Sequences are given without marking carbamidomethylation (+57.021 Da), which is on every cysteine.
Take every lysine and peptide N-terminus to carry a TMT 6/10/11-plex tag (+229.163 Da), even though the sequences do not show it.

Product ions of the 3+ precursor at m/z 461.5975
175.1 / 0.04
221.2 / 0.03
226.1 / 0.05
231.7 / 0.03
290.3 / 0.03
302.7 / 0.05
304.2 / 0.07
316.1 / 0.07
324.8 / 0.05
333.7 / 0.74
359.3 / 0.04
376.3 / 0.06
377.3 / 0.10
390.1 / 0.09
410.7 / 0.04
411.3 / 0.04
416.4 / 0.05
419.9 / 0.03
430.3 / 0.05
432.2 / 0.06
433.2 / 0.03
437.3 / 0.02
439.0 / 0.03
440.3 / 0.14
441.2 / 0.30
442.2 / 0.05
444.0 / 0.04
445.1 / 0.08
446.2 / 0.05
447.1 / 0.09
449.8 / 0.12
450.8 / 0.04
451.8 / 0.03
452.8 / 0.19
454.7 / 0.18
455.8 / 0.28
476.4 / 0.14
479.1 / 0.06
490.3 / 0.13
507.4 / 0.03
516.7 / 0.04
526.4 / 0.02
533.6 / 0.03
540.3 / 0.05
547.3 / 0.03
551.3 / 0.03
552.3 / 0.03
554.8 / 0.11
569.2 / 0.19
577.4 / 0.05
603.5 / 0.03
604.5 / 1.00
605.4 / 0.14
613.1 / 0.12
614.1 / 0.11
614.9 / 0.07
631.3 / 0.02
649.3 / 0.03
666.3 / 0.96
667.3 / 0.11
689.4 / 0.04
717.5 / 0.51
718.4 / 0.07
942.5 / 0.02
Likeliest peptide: FLNLPQHER (99%)
Formula: C60[13C]4H100N17[15N]O16; Monoisotopic mass: 1381.7669 Da; Precursor error: +2.7 ppm; Matched intensity: 67%; Bond coverage: 8 of 8; Order not fixed by the main ion series: none
Interpreted peaks:
y1: 175.1
y2: 304.2
y3: 441.2
y3^2: 221.2
y4: 569.2
y5: 666.3
y5^2: 333.7
y6^2: 390.1
y7^2: 447.1
b1: 377.3
b2: 490.3
b3: 604.5
b4: 717.5
b4^2: 359.3
b6: 942.5
b7^2: 540.3
y4-H2O: 551.3
y5-NH3: 649.3
p-H2O^3: 455.8
y3 isotope: 442.2
b3 isotope: 605.4
y5 isotope: 667.3
b4 isotope: 718.4

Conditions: The sample was taken from Homo sapiens. Sample details: run type: fraction series; strain: Jurkat; material: cells; health: T-cell acute lymphoblastic leukemia cell line; time: 4 hours; tmt channels: vehicle (DMSO) x3, ALV1 1 µM, ALV2 1 µM; fraction: 6. Protein digestion was performed with trypsin. Spectra from Orbitrap Fusion Lumos, fragmentation method CID. MS2 resolution: low (0.5 m/z tolerance).